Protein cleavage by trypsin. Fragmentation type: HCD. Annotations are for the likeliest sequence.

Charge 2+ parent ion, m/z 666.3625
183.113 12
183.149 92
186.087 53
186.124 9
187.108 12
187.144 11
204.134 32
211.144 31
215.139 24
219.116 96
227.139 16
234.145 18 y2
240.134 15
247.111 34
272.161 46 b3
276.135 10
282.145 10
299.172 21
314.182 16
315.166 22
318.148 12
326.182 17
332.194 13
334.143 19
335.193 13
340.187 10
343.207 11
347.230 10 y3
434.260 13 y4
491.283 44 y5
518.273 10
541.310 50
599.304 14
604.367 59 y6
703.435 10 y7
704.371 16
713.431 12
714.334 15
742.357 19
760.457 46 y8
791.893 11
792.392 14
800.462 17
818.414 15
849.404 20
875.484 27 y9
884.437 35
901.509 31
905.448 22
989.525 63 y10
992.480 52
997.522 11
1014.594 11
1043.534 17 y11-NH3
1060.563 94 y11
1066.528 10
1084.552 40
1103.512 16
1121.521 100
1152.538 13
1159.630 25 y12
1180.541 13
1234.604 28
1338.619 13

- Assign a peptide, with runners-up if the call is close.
  TAVANDGVLGSLSK - confident, 99%
Probable co-eluting peptide: M[Oxidation]VSLGIDTYSTK/2 at m/z 665.83, with b2 247.111, b3 334.143, y3 335.193, y5 599.304, y6 714.334, y8 884.437, y9 997.522, y10 1084.552